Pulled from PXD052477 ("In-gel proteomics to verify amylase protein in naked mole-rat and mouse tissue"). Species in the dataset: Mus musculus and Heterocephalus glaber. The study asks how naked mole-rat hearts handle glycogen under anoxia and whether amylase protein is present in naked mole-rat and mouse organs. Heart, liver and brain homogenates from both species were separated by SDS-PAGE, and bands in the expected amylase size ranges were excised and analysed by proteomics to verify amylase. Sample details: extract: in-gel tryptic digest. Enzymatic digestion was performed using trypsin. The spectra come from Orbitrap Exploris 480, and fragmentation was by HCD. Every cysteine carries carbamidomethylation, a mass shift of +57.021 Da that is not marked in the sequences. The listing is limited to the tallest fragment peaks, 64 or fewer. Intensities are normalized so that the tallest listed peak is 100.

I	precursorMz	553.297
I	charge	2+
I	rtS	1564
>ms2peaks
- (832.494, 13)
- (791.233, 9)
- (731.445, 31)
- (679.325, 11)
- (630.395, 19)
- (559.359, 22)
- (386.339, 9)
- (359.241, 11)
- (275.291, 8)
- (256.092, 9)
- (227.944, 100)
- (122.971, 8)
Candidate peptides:
  DGTTTATVLAR (prob. 99%)
Molecular formula: C45H80N14O18 | Backbone bonds with an ion: 5 of 10 | Observed mass: 1104.579 Da
Ion assignments: 256.092 [b3-H2O], 359.241 [y3], 559.359 [y5], 630.395 [y6], 731.445 [y7], 832.494 [y8]